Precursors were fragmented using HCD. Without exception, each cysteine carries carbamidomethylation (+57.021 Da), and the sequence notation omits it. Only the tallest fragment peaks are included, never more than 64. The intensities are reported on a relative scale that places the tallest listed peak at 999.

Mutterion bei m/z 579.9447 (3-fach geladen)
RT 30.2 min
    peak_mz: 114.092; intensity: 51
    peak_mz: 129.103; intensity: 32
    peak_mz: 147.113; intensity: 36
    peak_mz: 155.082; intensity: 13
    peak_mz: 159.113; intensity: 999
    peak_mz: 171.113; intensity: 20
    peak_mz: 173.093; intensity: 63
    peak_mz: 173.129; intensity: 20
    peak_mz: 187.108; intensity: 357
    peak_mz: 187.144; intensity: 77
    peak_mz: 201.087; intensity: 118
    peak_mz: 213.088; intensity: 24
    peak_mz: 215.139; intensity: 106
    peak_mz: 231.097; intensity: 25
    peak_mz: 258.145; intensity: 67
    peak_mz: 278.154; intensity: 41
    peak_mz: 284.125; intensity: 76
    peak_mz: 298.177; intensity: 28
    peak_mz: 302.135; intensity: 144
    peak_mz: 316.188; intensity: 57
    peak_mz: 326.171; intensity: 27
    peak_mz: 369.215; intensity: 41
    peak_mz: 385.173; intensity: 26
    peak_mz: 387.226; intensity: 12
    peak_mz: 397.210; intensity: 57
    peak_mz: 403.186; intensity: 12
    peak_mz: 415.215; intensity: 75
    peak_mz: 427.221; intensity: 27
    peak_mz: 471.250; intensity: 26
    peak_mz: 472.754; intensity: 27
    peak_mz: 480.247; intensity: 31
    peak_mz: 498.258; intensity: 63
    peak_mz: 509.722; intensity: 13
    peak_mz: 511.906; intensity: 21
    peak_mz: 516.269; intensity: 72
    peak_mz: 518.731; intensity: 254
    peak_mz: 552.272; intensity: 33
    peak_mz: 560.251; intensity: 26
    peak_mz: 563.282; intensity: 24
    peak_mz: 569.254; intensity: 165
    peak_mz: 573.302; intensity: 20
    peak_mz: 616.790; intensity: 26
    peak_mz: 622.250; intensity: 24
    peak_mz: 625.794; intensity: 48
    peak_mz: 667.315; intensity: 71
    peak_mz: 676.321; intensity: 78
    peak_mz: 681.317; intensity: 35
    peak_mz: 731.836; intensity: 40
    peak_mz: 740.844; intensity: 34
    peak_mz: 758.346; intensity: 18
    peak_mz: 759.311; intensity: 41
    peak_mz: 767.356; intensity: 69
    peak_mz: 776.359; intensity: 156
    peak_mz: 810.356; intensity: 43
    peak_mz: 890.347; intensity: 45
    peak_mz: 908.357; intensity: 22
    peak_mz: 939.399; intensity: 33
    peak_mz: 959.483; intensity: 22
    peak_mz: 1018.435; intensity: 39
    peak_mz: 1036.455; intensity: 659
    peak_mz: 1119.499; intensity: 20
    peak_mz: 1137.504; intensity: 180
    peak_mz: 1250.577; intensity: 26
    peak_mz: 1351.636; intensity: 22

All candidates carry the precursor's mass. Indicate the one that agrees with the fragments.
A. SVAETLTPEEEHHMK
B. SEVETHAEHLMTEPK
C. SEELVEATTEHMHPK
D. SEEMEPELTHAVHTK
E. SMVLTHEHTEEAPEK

A, which is SVAETLTPEEEHHMK. Count the b and y ions that match: 19 for A, 2 for B, 2 for C, 1 for D and 3 for E.

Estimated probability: 99%
Explained peaks: 159.113 [a2] | 1036.455 [y8] | 187.108 [b2] | 518.731 [y8(2+)] | 1137.504 [y9] | 569.254 [y9(2+)] | 776.359 [y13(2+)] | 302.135 [internal AET] | 201.087 [internal AE] | 215.139 [internal TL] | 676.321 [y11(2+)] | 187.144 [internal TL-CO] | 284.125 [internal AET-H2O] | 415.215 [y3] | 667.315 [y11-H2O(2+)] | 767.356 [y13-H2O(2+)] | 258.145 [b3] | 173.093 [internal AE-CO] | 316.188 [internal TLT] | 625.794 [y10(2+)] | 810.356 [y6] | 759.311 [internal PEEEHH] | 278.154 [y2] | 731.836 [y12-H2O(2+)] | 1018.435 [y8-H2O] | 147.113 [y1] | 681.317 [y5] | 740.844 [y12(2+)] | 939.399 [y7] | 552.272 [y4] | 129.103 [y1-H2O] | 298.177 [internal TLT-H2O] | 1250.577 [y10] | 616.790 [y10-H2O(2+)] | 560.251 [y9-H2O(2+)] | 231.097 [internal ET] | 622.250 [internal PEEEH] | 213.088 [internal ET-H2O] | 1351.636 [y11] | 171.113 [internal VA] | 1119.499 [y9-H2O] | 509.722 [y8-H2O(2+)]